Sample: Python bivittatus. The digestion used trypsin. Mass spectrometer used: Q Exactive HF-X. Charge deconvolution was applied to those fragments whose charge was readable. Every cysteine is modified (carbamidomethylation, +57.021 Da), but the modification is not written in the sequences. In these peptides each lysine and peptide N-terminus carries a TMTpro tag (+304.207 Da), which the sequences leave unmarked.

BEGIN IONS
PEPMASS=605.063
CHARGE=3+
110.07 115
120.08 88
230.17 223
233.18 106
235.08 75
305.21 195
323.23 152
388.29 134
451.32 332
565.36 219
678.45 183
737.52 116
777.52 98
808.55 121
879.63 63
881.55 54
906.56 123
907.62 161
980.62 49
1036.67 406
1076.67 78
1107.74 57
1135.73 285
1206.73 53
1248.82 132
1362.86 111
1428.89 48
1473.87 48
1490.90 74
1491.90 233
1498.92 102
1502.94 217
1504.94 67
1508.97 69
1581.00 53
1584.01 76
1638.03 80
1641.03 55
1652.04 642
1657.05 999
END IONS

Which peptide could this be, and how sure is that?
KAVEVLNK 99%

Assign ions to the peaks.
305.21 is whole tag, 451.32 is y1, 565.36 is y2, 678.45 is y3, 737.52 is b1, 777.52 is y4, 808.55 is b2, 879.63 is a3, 906.56 is y5, 907.62 is b3, 1036.67 is b4, 1076.67 is y7, 1107.74 is a5, 1135.73 is b5, 1248.82 is b6, 1362.86 is b7

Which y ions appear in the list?
y1, y2, y3, y4, y5 and y7.

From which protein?
Heterogeneous nuclear ribonucleoprotein M isoform X1 (HNRNPM, A0A9F2R6X1), residues 23 to 30.

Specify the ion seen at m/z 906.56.
That peak, m/z 906.56, is y5: the last 5 residues (EVLNK), charge 1+.